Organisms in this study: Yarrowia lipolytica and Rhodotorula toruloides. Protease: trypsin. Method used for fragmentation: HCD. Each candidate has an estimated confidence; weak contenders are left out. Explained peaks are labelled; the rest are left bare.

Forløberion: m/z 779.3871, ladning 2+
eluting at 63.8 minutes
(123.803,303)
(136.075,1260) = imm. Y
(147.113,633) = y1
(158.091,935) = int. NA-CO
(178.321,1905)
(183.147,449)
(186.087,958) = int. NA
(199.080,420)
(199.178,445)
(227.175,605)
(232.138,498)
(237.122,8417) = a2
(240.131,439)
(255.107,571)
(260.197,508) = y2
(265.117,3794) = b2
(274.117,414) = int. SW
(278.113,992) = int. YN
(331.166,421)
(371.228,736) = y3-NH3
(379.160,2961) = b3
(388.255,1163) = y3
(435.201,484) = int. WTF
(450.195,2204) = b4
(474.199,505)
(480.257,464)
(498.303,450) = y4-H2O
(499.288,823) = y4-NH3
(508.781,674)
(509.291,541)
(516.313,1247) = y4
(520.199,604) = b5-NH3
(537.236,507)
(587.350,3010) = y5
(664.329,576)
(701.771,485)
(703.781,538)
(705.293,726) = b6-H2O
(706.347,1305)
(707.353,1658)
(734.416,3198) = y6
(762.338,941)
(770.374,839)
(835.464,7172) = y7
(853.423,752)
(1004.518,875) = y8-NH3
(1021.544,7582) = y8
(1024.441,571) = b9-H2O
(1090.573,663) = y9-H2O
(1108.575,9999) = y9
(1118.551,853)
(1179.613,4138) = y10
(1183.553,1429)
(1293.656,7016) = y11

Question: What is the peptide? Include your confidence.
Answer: TYNASWTFAQQLK
How sure: 0.99